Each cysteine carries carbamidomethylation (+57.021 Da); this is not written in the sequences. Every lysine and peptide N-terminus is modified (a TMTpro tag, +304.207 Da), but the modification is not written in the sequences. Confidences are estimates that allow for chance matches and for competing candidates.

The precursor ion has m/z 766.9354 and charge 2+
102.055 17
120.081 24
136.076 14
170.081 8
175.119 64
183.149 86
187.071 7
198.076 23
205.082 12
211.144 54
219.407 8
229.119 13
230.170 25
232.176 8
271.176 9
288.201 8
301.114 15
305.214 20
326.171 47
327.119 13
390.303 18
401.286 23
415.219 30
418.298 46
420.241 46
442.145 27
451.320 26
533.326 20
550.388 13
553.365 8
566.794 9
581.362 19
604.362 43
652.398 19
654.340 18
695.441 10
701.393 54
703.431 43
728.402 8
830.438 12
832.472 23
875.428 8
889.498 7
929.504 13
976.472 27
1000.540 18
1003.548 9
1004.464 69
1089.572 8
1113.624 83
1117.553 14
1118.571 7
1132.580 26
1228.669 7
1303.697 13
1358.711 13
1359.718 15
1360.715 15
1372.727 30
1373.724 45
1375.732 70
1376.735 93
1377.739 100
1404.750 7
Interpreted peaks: y1 at 175.119, y2 at 288.201, y3 at 401.286, y6 at 701.393, y7 at 830.438, y8 at 929.504, y9 at 1000.540, y10 at 1113.624, b1 at 420.241, b2 at 533.326, b3 at 604.362, b4 at 703.431, b5 at 832.472, b6 at 889.498, b8 at 1132.580, y2-NH3 at 271.176, int EGN at 301.114, immonium E at 102.055, tag ion at 305.214
First choice: DLAVEGNEIIR
Confidence in the match: 0.99
PTMs: only the fixed ones | Formula: C60[13C]7H114N16[15N]2O22 | Precursor mass error: +2.1 ppm | Matched intensity: 32% | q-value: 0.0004 | Organism: Arabidopsis thaliana | Measured neutral mass: 1531.856 Da | Order taken from the database: N7-E8

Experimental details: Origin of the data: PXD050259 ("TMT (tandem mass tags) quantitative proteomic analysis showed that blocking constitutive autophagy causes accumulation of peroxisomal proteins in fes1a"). organism=Arabidopsis thaliana. The digest was prepared with trypsin. Tandem mass spectra were obtained on Q Exactive HF by means of HCD fragmentation.